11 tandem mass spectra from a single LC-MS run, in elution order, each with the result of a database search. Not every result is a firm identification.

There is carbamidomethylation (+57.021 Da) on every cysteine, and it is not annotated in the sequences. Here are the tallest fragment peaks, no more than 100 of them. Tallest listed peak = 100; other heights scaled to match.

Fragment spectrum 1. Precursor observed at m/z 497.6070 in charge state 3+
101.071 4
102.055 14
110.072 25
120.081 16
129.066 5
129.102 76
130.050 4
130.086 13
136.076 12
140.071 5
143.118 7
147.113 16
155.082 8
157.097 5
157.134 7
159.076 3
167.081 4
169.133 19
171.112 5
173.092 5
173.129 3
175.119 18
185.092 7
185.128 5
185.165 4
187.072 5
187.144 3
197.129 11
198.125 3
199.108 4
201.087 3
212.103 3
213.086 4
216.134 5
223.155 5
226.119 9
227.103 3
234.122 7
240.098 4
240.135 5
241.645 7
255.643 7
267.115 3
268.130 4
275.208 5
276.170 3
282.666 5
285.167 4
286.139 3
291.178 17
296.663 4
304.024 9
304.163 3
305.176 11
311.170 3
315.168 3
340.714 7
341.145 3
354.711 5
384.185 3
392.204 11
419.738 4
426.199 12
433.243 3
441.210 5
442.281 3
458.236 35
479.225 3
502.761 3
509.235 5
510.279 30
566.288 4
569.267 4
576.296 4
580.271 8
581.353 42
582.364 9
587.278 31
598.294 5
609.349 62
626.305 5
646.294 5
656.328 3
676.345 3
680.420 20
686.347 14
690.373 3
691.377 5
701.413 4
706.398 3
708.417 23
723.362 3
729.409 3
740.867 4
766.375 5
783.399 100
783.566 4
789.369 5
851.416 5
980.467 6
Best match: unassigned

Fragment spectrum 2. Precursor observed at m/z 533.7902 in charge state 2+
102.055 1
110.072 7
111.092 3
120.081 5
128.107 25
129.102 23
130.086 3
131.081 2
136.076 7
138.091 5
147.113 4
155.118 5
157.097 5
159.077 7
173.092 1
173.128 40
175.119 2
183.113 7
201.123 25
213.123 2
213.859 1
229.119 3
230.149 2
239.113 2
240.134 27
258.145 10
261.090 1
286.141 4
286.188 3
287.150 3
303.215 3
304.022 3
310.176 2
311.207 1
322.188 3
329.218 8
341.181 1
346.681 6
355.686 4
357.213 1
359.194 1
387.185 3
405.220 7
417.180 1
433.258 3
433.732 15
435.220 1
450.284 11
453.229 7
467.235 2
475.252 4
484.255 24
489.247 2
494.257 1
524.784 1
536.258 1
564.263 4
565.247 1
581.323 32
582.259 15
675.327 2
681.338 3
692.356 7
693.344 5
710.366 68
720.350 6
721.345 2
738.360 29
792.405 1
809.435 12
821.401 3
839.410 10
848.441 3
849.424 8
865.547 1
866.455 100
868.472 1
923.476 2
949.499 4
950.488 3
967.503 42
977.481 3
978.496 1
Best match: unassigned

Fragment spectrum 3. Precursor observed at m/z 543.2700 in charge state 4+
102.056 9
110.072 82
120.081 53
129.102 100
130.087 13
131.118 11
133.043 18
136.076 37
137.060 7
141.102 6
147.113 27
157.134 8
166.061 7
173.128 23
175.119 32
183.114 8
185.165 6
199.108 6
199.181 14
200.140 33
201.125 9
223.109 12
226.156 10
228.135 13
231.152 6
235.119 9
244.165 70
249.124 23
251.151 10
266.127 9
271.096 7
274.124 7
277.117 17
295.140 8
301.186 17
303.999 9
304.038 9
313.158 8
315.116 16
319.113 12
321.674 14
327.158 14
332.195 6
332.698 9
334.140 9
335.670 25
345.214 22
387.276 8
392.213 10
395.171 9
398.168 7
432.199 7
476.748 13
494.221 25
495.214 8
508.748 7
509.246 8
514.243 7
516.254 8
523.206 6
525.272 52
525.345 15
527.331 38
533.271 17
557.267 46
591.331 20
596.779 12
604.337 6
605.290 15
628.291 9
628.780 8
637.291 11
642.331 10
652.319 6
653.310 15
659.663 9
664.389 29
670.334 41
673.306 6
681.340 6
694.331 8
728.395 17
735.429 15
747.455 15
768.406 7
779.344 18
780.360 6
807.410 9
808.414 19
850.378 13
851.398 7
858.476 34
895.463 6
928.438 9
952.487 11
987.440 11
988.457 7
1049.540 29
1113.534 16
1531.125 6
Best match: not identified

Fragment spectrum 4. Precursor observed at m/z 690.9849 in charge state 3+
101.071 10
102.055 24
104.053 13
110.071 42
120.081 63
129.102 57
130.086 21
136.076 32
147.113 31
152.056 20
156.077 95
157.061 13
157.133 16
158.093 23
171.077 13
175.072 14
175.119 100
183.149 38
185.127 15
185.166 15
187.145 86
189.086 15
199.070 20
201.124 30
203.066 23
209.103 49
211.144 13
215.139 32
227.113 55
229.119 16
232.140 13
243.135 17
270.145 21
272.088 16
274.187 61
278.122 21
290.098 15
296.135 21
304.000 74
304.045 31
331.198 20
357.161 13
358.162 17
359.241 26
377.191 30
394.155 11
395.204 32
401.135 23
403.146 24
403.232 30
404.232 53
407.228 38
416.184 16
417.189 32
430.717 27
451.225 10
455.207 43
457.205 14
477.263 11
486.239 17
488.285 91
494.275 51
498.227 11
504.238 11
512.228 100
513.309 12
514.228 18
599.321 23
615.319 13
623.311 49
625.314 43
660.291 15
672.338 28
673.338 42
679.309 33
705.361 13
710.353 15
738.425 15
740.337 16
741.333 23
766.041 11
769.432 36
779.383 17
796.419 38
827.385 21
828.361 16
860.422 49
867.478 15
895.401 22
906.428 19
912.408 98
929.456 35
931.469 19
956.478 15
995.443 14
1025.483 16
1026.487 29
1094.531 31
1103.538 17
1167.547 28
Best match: none found

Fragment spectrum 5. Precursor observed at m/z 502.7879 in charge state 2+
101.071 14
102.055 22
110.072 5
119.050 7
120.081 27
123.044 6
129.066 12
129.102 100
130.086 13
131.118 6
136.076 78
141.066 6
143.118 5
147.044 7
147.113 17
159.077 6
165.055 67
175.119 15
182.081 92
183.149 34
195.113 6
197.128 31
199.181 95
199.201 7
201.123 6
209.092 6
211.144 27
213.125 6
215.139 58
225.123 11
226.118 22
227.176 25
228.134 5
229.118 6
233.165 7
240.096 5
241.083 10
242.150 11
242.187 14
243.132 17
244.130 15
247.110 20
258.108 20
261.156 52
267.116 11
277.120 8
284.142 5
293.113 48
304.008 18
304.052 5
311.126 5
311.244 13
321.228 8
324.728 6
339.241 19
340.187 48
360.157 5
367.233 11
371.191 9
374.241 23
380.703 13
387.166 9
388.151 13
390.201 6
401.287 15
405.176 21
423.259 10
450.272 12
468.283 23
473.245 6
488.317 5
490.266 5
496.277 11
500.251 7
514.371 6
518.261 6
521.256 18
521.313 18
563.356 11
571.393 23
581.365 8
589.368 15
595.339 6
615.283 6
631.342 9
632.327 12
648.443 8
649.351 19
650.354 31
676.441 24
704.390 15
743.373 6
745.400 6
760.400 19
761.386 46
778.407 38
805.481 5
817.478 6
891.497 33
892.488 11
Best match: unidentified

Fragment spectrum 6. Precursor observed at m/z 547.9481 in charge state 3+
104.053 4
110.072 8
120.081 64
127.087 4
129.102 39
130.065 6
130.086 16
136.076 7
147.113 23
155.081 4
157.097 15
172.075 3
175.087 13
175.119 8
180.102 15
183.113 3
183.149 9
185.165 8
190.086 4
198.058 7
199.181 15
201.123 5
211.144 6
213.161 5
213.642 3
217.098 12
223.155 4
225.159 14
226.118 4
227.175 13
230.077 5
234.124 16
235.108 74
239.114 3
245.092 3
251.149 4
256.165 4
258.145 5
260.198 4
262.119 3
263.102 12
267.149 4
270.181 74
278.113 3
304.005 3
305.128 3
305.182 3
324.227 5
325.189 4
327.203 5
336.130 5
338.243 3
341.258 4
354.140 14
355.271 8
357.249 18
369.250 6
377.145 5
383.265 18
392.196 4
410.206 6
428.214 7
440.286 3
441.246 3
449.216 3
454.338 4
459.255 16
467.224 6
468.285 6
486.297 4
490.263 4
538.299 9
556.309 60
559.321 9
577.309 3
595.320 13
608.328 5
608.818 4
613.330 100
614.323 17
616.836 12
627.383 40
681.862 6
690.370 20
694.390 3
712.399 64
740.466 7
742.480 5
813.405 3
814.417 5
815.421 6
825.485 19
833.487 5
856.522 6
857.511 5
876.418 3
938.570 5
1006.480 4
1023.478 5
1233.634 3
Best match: no confident match
Part of the spectrum fits: GVLLVGPPGTGK/2 at m/z 547.83, with y1 147.113, b2 157.097, b3 270.181, y3 305.182, b4 383.265, y5 459.255, y6 556.309, y7 613.330, y8 712.399, y9 825.485, y10 938.570

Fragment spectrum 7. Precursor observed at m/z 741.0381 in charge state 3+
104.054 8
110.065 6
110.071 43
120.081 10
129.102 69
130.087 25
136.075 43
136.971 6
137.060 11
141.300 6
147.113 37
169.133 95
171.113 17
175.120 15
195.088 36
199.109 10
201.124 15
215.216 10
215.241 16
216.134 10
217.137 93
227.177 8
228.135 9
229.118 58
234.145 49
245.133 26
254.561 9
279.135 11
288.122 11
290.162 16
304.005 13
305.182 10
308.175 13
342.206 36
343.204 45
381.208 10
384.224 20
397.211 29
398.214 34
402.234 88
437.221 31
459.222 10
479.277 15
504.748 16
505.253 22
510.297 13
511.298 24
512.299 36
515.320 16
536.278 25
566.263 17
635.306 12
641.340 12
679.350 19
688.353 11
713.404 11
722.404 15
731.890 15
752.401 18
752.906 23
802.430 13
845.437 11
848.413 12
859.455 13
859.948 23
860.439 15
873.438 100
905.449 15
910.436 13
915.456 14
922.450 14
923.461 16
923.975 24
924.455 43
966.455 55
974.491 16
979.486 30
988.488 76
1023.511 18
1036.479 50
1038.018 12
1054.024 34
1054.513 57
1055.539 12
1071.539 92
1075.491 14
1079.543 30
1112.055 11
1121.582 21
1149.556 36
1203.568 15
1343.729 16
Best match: LMEEVDRYIPTPQRDTEK with an M+1 precursor
Match probability: 90%
Matched intensity: 40%
Annotated peaks:
104.054,imm(M)
129.102,y1-H2O
130.087,y1-NH3
136.075,imm(Y)
147.113,y1
217.137,a2
245.133,b2
437.221,y7²⁺
536.278,y9²⁺
752.401,y12²⁺
752.906,y12²⁺+i
859.455,y14²⁺
873.438,y7
915.456,y15-NH3²⁺
922.450,b15²⁺
923.975,y15²⁺
974.491,y8
979.486,y16-H2O²⁺
988.488,y16²⁺
1036.479,b8
1054.024,y17²⁺
1054.513,y9-NH3
1071.539,y9
1149.556,b9

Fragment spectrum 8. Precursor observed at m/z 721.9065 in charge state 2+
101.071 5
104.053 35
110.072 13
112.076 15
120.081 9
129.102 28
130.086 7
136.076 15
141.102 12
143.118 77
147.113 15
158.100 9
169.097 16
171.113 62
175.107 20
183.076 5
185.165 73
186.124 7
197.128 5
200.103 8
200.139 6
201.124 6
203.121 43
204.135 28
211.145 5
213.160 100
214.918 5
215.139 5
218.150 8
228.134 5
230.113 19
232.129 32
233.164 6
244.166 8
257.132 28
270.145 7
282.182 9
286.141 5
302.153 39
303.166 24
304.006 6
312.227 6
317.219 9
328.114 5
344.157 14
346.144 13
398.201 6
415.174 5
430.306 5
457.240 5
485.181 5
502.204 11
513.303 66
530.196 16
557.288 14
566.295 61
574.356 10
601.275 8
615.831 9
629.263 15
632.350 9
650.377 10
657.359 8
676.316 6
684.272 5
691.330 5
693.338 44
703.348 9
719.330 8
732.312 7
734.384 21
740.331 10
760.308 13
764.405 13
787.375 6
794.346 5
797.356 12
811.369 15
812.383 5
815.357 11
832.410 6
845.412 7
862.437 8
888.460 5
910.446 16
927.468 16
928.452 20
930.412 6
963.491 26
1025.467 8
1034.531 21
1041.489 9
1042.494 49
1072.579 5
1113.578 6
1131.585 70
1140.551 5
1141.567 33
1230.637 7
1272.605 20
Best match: none found

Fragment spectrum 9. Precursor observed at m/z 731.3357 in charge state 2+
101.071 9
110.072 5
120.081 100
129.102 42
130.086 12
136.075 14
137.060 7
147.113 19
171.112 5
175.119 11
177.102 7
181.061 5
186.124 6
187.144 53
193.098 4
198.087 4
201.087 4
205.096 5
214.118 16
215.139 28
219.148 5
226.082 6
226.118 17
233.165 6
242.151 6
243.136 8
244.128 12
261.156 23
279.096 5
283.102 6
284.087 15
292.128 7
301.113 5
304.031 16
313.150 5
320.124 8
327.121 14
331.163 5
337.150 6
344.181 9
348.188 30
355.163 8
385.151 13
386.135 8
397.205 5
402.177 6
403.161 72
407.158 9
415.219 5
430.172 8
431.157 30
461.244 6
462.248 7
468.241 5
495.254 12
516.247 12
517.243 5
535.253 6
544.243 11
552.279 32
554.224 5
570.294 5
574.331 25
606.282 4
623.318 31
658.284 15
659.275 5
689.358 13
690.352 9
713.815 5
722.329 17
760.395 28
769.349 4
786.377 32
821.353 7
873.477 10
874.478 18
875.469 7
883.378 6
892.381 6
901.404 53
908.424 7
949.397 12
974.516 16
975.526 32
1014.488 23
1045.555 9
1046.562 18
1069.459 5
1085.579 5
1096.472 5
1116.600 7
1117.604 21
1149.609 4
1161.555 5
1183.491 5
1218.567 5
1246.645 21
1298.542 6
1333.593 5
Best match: no confident match
Part of the spectrum fits: TLEAATIADLGSAAR/2 at m/z 730.39, with y1 175.119, b2 215.139, b3 344.181, b4 415.219, y5 461.244, y6 574.331, y7 689.358, y8 760.395, y9 873.477, y12 1116.600

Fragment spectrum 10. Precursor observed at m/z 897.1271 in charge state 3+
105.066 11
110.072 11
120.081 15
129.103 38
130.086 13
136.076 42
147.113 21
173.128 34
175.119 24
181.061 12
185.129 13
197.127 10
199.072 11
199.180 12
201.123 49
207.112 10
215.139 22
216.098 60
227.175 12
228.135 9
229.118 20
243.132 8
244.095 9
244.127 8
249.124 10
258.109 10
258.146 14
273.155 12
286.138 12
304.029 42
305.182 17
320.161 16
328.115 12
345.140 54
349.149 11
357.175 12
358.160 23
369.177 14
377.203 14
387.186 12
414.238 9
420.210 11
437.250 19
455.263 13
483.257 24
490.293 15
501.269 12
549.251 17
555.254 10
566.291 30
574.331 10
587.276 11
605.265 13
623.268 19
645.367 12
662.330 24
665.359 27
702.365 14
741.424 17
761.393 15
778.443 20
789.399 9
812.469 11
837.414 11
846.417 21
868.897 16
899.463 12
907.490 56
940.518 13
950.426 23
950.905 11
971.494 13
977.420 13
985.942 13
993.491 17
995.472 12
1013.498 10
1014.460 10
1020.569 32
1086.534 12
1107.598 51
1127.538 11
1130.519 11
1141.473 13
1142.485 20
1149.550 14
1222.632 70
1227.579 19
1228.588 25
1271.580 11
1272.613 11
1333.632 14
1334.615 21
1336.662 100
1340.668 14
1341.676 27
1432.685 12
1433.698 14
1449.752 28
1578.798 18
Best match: SLGSGVIISSDGYIITNNHVIEDASK
Match probability: 90%
Matched intensity: 23%; Protein match: Serine protease Do (htrA, A0AAI8QHA8); Protein's organism: Helicobacter cinaedi
Annotated peaks:
110.072,imm(H)
129.103,y1-H2O
130.086,y1-NH3
136.076,imm(Y)
147.113,y1
173.128,a2
201.123,b2
258.146,b3
305.182,y3
420.210,y4
483.257,b6-H2O
501.269,b6
549.251,y5
555.254,y10-NH3²⁺
662.330,y6
761.393,y7
837.414,y15²⁺
995.472,y9-NH3
1086.534,y20-NH3²⁺
1227.579,y11
1228.588,y11+i
1340.668,y12

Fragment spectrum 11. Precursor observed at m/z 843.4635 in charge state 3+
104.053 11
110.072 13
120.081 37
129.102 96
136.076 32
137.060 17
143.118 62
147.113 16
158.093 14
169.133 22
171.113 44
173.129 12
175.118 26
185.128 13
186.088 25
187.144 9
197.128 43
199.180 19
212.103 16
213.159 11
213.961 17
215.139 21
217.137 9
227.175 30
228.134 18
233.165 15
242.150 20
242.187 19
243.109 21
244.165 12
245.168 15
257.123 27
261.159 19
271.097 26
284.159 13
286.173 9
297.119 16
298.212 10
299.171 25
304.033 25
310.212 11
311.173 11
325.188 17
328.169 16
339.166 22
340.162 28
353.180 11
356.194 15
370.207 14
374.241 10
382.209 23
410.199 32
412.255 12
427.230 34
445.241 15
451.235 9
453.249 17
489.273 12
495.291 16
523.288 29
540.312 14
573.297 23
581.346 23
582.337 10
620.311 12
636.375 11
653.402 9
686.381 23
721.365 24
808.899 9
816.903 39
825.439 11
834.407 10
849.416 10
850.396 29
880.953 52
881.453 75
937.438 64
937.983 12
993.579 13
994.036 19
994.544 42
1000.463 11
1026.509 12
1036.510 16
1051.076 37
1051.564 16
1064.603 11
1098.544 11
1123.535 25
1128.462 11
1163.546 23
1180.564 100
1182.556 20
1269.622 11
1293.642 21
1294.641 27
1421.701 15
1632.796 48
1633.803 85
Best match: not identified

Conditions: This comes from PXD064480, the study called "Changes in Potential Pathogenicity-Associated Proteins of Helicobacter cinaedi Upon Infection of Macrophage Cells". Source species: Helicobacter cinaedi CCUG 18818 = ATCC BAA-847. Recorded for this sample: strain: ATCC BAA-847. The proteins had been digested by trypsin. Analysis was carried out on Q Exactive HF.